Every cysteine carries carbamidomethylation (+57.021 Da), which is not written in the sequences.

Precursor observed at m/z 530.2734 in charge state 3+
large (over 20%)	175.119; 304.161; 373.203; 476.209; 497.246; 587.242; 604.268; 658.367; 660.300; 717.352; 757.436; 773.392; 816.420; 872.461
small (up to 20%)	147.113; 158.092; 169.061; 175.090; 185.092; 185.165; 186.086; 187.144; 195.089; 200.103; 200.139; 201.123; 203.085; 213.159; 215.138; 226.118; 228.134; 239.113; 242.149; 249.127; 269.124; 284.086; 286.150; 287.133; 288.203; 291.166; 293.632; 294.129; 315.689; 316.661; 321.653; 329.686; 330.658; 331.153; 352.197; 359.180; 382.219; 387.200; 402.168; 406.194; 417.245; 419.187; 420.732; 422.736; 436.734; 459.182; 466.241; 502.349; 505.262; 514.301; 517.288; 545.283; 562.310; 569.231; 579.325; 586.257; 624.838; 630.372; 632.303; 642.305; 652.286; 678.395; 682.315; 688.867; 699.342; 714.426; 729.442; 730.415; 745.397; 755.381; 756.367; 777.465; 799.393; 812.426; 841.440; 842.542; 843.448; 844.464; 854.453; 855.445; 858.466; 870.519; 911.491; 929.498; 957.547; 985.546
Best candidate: DPQRYLVIQGDER
Chance of being right: 99%
Modified residues: none | Formula: C68H109N21O23 | Calculated mass: 1587.8005 Da | Intensity explained: 73% | Bonds covered: 11 of 12 | Protein match: Epidermal growth factor receptor (EGFR, P00533) | Location: 974-986
Labelled peaks: 175.119 = y1, 304.161 = y2, 419.187 = y3, 476.209 = y4, 604.268 = y5, 717.352 = y6, 359.180 = y6^2, 816.420 = y7, 929.498 = y8, 624.838 = y10^2, 688.867 = y11^2, 497.246 = b4, 249.127 = b4^2, 330.658 = b5^2, 773.392 = b6, 387.200 = b6^2, 872.461 = b7, 436.734 = b7^2, 985.546 = b8, 158.092 = y1-17, 286.150 = y2-18, 287.133 = y2-17, 459.182 = y4-17, 586.257 = y5-18, 587.242 = y5-17, 293.632 = y5-18^2, 699.342 = y6-18, 799.393 = y7-17, 911.491 = y8-18, 642.305 = b5-18, 321.653 = b5-18^2, 755.381 = b6-18, 756.367 = b6-17, 854.453 = b7-18, 185.092 = a2, 745.397 = a6, 844.464 = a7, 957.547 = a8, 185.165 = int(LV-28), 186.086 = int(QG), 213.159 = int(LV), 226.118 = int(PQ), 242.149 = int(IQ), 382.219 = int(PQR), 545.283 = int(PQRY), 658.367 = int(PQRYL), 757.436 = int(PQRYLV)

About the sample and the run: The sample originates from Homo sapiens. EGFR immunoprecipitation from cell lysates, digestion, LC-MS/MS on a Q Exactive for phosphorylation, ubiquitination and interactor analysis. Sample details: material: cells; genotype: wild type EGFR; extract: EGFR immunoprecipitate; method: AP-MS, Q Exactive. Enzyme used for proteolysis: trypsin. Dissociation method: HCD.